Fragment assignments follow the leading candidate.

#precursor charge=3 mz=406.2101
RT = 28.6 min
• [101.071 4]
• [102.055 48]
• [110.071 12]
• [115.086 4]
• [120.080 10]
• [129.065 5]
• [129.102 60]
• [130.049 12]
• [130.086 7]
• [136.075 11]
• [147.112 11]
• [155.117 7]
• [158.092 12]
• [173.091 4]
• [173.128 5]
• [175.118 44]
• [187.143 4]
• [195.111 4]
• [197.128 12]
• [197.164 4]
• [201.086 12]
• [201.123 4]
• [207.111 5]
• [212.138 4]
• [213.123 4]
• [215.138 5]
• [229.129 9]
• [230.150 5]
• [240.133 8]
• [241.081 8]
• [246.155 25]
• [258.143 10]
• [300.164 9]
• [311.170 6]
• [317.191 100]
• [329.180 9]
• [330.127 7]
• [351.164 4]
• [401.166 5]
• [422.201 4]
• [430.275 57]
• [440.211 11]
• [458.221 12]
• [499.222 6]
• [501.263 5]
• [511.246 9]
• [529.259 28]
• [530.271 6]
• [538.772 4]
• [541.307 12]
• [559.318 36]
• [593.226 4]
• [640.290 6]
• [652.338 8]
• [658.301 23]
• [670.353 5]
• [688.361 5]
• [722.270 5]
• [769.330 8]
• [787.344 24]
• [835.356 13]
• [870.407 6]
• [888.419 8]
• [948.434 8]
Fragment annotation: 175.118 = y1, 246.155 = y2, 317.191 = y3, 430.275 = y4, 559.318 = y5, 688.361 = y6, 258.143 = b2, 329.180 = b3, 458.221 = b4, 529.259 = b5, 658.301 = b6, 787.344 = b7, 158.092 = y1-NH3, 229.129 = y2-NH3, 300.164 = y3-NH3, 541.307 = y5-H2O, 670.353 = y6-H2O, 240.133 = b2-H2O, 311.170 = b3-H2O, 440.211 = b4-H2O, 511.246 = b5-H2O, 640.290 = b6-H2O, 769.330 = b7-H2O, 230.150 = a2, 501.263 = a5, 173.091 = EA-CO internal, 201.086 = EA internal, 330.127 = EAE internal, 401.166 = EAEA internal, 102.055 = E immonium
Ranked matches:
* KEAEAEEIAAR 99%
PTMs: none; Chemical formula: C50H85N15O20; Monoisotopic mass: 1215.6095 Da; Explained intensity: 67%; Protein: DNA-binding protein (VC_1130, Q9KSX6); Location: 43-53; Protein's organism: Vibrio cholerae; Neutral mass: 1215.608 Da; Stretches of unproven order: K1-E2

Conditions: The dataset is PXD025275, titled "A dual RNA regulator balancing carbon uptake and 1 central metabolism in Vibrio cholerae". The sample under study is from Vibrio cholerae O1 biovar El Tor str. N16961. Sample conditions: material: cell lysate immunoprecipitate; genotype: wild type with SPA-tagged vcdP over-expression plasmid; treatment: anti-FLAG pull-down; medium: LB; time: mid-log phase. The proteins were cleaved with trypsin. These are HCD spectra acquired on Q Exactive Plus.